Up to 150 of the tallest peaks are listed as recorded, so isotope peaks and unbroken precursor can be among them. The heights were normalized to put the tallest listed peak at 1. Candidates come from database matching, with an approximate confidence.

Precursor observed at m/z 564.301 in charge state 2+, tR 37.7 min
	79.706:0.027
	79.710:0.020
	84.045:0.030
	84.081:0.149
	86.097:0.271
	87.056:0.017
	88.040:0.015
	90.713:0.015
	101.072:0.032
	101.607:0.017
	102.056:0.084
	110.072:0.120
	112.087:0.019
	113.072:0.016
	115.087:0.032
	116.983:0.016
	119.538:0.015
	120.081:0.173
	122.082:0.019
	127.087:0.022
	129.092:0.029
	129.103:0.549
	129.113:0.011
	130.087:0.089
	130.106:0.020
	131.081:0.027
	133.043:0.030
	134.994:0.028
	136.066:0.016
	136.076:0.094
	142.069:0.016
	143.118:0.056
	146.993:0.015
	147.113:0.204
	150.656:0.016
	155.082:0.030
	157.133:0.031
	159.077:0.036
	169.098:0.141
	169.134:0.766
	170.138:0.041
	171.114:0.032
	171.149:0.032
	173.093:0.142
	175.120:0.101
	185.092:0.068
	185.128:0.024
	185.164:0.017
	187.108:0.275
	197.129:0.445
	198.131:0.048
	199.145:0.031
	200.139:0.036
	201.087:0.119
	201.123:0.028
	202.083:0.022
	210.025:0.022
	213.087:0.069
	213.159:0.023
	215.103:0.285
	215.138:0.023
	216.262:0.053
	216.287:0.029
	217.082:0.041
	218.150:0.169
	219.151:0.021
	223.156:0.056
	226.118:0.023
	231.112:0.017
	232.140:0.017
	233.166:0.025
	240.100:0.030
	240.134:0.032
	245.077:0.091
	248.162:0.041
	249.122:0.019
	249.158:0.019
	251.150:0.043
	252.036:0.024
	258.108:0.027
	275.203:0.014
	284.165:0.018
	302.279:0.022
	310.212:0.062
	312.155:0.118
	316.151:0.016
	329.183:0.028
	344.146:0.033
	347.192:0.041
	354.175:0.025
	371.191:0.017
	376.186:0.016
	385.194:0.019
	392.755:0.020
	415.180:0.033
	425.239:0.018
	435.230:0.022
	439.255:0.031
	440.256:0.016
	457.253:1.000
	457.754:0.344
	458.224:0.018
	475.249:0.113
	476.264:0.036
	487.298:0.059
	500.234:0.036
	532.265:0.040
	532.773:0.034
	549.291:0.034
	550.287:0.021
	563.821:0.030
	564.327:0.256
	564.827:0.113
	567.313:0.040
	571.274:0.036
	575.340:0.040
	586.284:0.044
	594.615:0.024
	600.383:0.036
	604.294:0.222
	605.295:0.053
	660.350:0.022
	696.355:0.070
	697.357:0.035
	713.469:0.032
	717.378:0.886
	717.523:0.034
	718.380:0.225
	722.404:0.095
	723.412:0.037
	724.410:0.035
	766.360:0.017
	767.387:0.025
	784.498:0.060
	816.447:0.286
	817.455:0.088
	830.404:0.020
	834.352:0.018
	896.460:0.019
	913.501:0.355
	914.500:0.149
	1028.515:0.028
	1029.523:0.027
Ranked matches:
#1 VDPVLEQEAK	99%
Theoretical neutral mass: 1126.5870 Da; Matched intensity: 71%; Cleavages seen: 8 of 9; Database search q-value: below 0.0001; From protein: Cyclin-dependent kinases regulatory subunit (Esi_0085_0076, D7G7T5); Species: Ectocarpus siliculosus; Observed mass: 1126.587 Da
Peak labels:
- 457.253: y_8(2+)
- 717.378: y_6
- 169.134: PV-CO internal
- 129.103: y_1-H2O
- 197.129: PV internal
- 913.501: y_8
- 457.754: y_8(2+) M+1
- 816.447: y_7
- 215.103: b_2
- 187.108: a_2
- 86.097: imm. L/I
- 718.380: y_6 M+1
- 604.294: y_5
- 147.113: y_1
- 218.150: y_2
- 914.500: y_8 M+1
- 84.081: imm. K-NH3
- 173.093: EA-CO internal
- 201.087: EA internal
- 312.155: b_3
- 475.249: y_4
- 130.087: y_1-NH3
- 817.455: y_7 M+1
- 102.056: imm. E
- 696.355: PVLEQE internal
- 213.087: DP internal
- 185.092: DP-CO internal
- 310.212: PVL internal
- 605.295: y_5 M+1
- 198.131: PV internal M+1
- 586.284: y_5-H2O
- 347.192: y_3
- 170.138: PV-CO internal M+1
- 567.313: PVLEQ internal
- 500.234: LEQE internal
- 200.139: y_2-H2O
- 697.357: PVLEQE internal M+1
- 101.072: imm. Q
- 439.255: PVLE internal
- 84.045: imm. E-H2O
- 201.123: y_2-NH3
- 329.183: y_3-H2O
- 258.108: EQ internal
- 213.159: VL internal
- 219.151: y_2 M+1
- 130.106: y_1-H2O M+1
- 425.239: DPVL internal
- 458.224: y_4-NH3
- 185.164: VL-CO internal
- 371.191: LEQ internal
- 440.256: PVLE internal M+1
- 88.040: imm. D

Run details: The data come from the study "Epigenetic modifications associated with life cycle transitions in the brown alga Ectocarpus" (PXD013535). Organism: Ectocarpus siliculosus. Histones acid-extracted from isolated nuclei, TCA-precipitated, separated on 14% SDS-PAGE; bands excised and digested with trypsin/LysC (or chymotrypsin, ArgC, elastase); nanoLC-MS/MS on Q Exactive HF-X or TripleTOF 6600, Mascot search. Protease used: trypsin. Fragmentation by HCD; spectra measured on Q Exactive HF-X.